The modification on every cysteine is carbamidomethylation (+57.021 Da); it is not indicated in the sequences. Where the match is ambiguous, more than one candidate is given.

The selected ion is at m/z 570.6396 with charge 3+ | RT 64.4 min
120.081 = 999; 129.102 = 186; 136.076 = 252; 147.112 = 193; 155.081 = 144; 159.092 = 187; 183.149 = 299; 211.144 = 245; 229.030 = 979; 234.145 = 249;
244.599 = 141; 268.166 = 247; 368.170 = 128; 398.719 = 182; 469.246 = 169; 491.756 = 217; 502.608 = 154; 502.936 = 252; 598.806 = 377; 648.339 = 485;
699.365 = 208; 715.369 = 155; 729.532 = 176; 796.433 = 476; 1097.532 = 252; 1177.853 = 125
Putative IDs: {"FGPLVVDWPHKAESK": 0.99}
Calculated monoisotopic mass: 1708.8937 Da
Precursor error: +1.9 ppm
Share of listed intensity explained: 65%
Bonds covered: 8 of 14
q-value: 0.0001
Neutral mass: 1708.897 Da
Order not fixed by the main ion series: F1-G2, P3-L4, P9-E13
Marked peaks:
F immonium	120.081
y11++	648.339
y7	796.433
y10++	598.806
internal PL-CO	183.149
y9	1097.532
y2	234.145
internal GPL	268.166
internal PL	211.144
y8++	491.756
y1	147.112
W immonium	159.092
y1-H2O	129.102
y7++	398.719
y13+++	502.608
internal GP	155.081

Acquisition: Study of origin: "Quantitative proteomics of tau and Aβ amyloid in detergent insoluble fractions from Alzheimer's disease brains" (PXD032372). Species sampled: Homo sapiens. Conditions of this sample: material: frontal cortex; clinical group: Alzheimer's disease. The protease here was trypsin. Precursors were fragmented using HCD; instrument: Orbitrap Eclipse.